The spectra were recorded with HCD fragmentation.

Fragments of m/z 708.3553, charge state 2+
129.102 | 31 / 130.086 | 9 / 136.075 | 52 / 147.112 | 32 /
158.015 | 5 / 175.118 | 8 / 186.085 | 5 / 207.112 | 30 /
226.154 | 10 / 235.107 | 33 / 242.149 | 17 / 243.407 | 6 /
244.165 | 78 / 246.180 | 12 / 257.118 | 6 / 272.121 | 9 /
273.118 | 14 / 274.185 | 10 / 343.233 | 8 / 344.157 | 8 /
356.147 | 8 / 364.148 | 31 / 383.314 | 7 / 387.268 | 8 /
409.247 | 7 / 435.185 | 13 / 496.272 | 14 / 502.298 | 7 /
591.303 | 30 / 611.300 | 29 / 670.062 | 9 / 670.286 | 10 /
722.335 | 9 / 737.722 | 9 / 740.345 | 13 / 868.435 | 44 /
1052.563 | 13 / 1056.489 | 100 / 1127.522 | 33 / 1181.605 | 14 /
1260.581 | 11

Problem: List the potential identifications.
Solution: YAEALKEN(deam)SYVK [99%]

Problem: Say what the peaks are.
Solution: 129.102: y1-18 | 130.086: y1-17 | 136.075: imm(Y) | 147.112: y1 | 207.112: a2 | 235.107: b2 | 246.180: y2 | 272.121: int(AEA) | 364.148: b3 | 409.247: y3 | 435.185: b4 | 496.272: y4 | 591.303: y10^2+ | 611.300: y5 | 722.335: y6-18 | 740.345: y6 | 868.435: y7 | 1052.563: y9 | 1181.605: y10